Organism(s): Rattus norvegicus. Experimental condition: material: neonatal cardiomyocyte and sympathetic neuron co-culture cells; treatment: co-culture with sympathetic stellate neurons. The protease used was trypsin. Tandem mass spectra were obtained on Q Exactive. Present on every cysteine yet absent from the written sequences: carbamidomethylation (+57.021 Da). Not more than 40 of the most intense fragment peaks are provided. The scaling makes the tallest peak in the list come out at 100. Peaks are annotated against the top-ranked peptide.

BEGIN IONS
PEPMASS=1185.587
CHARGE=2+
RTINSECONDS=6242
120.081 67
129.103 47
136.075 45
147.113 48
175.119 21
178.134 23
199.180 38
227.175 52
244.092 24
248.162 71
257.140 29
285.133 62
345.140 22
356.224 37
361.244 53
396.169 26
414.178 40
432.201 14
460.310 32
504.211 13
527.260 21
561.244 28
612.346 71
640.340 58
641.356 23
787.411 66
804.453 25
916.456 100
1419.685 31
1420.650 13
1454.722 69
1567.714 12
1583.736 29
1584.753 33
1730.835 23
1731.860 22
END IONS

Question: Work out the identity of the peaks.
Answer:
y1 +K 147.113
y2 +T 248.162
y3 +L 361.244
y4 +V 460.310
y7 +TNE 804.453
y12 1454.722
y13 +E 1583.736
y14 +F 1730.835
b2 +IL 227.175
b3 +E 356.224
b5 +FH 640.340
b6 +F 787.411
b7 +E 916.456
b11 1419.685
y1-H2O 129.103
a2 199.180
internal NE 244.092
internal FH-CO 257.140
internal FH 285.133
internal TNE 345.140
internal EFH-H2O 396.169
internal EFH 414.178
internal FHF 432.201
internal PNEY 504.211
internal LEFH 527.260
internal EFHF 561.244
immonium F 120.081
immonium Y 136.075

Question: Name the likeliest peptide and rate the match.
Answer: ILEFHFEPNEYFTNEVLTK
Match confidence: 0.99